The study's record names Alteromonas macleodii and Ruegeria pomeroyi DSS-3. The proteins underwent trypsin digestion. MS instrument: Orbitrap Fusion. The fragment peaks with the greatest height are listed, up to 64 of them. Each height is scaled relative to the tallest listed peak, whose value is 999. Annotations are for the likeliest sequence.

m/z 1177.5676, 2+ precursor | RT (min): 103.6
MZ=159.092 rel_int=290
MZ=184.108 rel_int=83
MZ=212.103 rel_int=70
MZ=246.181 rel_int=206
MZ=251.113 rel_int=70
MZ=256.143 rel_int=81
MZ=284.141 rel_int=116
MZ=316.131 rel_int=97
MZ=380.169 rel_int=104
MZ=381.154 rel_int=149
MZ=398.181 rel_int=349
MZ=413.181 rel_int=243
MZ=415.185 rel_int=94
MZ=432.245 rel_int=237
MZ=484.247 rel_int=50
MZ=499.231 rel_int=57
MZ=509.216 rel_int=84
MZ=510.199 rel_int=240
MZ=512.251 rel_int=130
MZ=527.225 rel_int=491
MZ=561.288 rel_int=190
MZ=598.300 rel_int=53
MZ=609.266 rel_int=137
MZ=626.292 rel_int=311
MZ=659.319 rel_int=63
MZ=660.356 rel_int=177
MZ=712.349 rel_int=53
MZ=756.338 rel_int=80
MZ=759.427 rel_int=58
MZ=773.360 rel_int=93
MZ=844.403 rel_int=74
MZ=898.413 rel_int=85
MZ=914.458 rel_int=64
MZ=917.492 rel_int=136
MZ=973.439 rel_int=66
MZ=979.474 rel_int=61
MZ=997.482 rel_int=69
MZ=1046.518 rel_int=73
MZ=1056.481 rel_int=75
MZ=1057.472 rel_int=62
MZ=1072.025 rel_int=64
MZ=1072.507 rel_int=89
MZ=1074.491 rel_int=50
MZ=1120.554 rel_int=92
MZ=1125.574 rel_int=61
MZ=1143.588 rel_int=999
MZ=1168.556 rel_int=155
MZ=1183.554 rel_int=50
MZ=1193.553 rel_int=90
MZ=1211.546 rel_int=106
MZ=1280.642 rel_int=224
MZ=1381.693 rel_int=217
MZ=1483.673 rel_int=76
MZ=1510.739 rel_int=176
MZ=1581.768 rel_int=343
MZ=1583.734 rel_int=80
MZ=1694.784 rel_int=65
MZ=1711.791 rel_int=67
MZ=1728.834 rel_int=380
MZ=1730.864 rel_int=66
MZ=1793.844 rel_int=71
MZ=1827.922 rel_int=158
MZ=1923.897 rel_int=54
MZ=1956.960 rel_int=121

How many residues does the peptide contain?
Its length is 21 residues.

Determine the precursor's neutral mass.
Using (m/z − 1.00728) × 2, the mass is 2353.121 Da.

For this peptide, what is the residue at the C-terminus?
K, lysine.

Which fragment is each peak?
* 1143.588 = y11
* 527.225 = b4
* 1728.834 = y16
* 398.181 = b3
* 1581.768 = y15
* 626.292 = b5
* 159.092 = imm(W)
* 413.181 = PWE internal
* 510.199 = b4-NH3
* 432.245 = y4
* 1280.642 = y12
* 1381.693 = y13
* 246.181 = y2
* 561.288 = y5
* 660.356 = y6
* 1510.739 = y14
* 1827.922 = y17
* 1168.556 = p-H2O(2+)
* 381.154 = b3-NH3
* 609.266 = b5-NH3
* 917.492 = y9
* 512.251 = PWEV internal
* 1956.960 = y18
* 284.141 = PW internal
* 1211.546 = b10
* 380.169 = b3-H2O
* 316.131 = WE internal
* 415.185 = VEGE internal
* 773.360 = b6
* 1120.554 = y20(2+)
* 509.216 = b4-H2O
* 184.108 = a2
* 256.143 = PW-CO internal
* 756.338 = b6-NH3
* 1056.481 = b9-H2O
* 844.403 = b7
* 1793.844 = b16
* 212.103 = b2
* 973.439 = b8
* 1694.784 = b15
* 914.458 = y17(2+)
* 1072.025 = y19(2+)
* 659.319 = PWEVF internal
* 1057.472 = b9-NH3
* 1125.574 = y11-H2O
* 759.427 = y7
* 499.231 = a4
* 598.300 = a5
* 1074.491 = b9
* 1183.554 = a10

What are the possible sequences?
1. NPWEVFAETHPEGTVVEGEVK: 99%